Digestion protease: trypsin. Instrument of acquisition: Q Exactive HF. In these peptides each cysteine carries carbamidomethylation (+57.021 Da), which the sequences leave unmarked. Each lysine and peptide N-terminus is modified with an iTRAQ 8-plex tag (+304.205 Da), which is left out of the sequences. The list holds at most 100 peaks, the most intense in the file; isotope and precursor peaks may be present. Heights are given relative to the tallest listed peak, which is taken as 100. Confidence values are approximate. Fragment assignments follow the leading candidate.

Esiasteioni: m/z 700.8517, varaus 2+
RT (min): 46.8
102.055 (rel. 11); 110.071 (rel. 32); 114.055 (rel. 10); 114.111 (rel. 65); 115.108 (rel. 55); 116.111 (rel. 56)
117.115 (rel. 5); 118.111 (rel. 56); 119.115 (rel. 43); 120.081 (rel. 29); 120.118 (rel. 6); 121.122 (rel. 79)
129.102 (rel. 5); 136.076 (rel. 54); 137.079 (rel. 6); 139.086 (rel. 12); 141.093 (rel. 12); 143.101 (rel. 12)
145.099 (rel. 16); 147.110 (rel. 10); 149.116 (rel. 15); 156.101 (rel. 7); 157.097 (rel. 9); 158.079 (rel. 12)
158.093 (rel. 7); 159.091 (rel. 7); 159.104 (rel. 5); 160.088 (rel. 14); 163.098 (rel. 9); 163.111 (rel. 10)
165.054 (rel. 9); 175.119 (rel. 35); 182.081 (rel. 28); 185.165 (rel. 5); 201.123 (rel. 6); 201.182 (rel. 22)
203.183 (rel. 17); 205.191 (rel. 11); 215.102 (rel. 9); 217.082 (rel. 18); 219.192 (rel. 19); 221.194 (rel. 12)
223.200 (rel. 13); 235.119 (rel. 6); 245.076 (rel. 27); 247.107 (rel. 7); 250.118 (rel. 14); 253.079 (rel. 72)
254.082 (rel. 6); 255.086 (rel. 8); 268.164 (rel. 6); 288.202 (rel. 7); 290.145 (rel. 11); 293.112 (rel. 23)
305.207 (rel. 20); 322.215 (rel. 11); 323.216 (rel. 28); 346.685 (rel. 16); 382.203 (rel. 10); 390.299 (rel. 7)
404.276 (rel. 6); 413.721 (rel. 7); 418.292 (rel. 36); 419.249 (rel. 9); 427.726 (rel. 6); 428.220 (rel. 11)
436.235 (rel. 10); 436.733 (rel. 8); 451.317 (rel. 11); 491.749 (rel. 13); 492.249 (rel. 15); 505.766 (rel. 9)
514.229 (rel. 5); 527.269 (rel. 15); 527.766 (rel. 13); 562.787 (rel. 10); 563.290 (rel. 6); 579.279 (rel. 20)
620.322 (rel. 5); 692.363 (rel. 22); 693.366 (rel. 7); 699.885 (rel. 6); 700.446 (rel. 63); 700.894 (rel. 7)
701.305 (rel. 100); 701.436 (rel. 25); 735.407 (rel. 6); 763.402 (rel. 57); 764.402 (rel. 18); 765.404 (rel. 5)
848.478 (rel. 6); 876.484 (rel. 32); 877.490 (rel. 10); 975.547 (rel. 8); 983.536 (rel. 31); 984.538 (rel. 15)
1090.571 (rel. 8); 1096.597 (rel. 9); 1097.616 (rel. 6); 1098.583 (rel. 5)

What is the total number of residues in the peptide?
Peptide length = 9 residues.

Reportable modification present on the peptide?
No, nothing to report.

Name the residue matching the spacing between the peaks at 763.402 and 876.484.
Observed 113.082, residue mass 113.084, matched to leucine or isoleucine (L/I).

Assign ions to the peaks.
182.081,y1 +Y
419.249,b1 +N
579.279,b2 +C
692.363,b3 +L
763.402,b4 +A
876.484,b5 +L
975.547,b6 +V
1090.571,b7 +D
293.112,y2-H2O
735.407,a4
102.055,immonium E
136.076,immonium Y
305.207,tag ion
114.111,tag reporter
115.108,tag reporter
116.111,tag reporter
117.115,tag reporter
118.111,tag reporter
119.115,tag reporter
120.118,tag reporter
121.122,tag reporter
137.079,immonium Y+i
693.366,b3+i
764.402,b4+i
765.404,b4+2i
877.490,b5+i

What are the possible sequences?
NCLALVDEY
Probability: 0.99
Other candidates: -

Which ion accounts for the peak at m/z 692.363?
The peak at m/z 692.363 is the ion b3, which here means the first 3 residues (NCL), charge 1+.

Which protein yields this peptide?
Pulmonary surfactant-associated protein B (C7M84_011290, A0A423UA78), residues 314 to 322.

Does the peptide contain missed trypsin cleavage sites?
No, none.